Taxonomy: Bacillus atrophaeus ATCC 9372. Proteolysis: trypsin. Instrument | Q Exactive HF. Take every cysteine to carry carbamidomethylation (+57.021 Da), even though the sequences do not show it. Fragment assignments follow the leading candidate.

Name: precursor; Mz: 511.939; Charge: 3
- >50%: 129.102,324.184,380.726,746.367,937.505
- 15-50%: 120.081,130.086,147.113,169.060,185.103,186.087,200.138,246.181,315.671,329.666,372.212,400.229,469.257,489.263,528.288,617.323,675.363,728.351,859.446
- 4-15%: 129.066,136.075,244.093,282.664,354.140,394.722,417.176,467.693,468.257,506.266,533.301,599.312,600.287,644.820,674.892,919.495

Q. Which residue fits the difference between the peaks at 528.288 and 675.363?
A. The separation is 147.075, consistent with phenylalanine (F) at residue mass 147.068.

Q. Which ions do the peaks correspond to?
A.
- y1, 147.113
- y2, 246.181
- y4, 489.263
- y5, 617.323
- y6, 746.367
- y7, 859.446
- b3, 400.229
- b4, 528.288
- b5, 675.363
- b6++, 394.722
- b10++, 644.820
- y1-H2O, 129.102
- y1-NH3, 130.086
- y5-H2O, 599.312
- y6-H2O, 728.351
- b5-NH3++, 329.666
- prec-NH3+++, 506.266
- immonium F, 120.081

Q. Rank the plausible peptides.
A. RKDQFLEQNEVK, high, 99%

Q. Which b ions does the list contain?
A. b3, b4, b5, b6 and b10.

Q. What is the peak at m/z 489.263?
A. The identity of the m/z 489.263 peak is y4: the last 4 residues (NEVK), charge 1+.

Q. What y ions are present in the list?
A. y1, y2, y4, y5, y6 and y7.

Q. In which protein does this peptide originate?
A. Dihydrolipoyllysine-residue succinyltransferase component of 2-oxoglutarate dehydrogenase complex (BATR1942_08350, A0ABM5LXY8), residues 231 to 242.